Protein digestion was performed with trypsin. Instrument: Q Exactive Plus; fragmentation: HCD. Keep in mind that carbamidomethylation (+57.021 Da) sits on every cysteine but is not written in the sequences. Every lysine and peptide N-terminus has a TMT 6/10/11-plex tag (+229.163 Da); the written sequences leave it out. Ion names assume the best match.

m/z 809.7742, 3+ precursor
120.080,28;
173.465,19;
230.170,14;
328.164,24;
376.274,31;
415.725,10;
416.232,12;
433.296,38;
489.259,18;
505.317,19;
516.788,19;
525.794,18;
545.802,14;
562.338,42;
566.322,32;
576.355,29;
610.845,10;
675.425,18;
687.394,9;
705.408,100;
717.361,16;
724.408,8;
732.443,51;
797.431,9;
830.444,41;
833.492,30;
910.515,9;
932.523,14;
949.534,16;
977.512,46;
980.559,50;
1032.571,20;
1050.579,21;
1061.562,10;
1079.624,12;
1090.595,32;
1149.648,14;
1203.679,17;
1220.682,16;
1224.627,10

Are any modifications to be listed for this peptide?
Yes, specifically deamidation on N2.

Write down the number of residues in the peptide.
Number of residues: 17.

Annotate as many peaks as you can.
y1 at 376.274, y2 at 505.317, y3 at 576.355, y6 at 932.523, y7 at 1061.562, y8 at 1224.627, b2 at 416.232, b5 at 717.361, b6 at 830.444, b7 at 977.512, b8 at 1090.595, b9 at 1203.679, imm F at 120.080, tag ion at 230.170

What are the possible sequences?
* AN(deam)ETALFLLYENLEAEK, confident, 98%

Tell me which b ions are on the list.
b2, b5, b6, b7, b8 and b9.